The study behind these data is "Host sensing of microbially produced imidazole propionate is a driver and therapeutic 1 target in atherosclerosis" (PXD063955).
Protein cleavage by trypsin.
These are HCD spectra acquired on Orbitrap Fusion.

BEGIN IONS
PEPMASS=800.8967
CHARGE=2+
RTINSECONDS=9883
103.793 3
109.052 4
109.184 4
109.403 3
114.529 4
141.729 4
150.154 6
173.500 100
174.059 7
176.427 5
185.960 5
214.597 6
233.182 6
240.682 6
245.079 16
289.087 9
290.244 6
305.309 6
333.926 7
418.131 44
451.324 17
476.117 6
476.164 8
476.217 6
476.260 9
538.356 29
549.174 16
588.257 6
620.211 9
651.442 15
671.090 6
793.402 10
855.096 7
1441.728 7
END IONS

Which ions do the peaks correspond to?
451.32 → y1
538.36 → y2
651.44 → y3
174.06 → b1
289.09 → b2
418.13 → b3
549.17 → b4
620.21 → b5

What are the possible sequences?
- (ac)-MDEMATTQISK(tmtpro)	99%

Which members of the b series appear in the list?
b1, b2, b3, b4 and b5.

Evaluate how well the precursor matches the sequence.
By calculation the m/z is 800.8977, which means an error of -1.3 ppm.

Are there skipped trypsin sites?
It has none.

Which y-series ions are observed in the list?
y1, y2 and y3.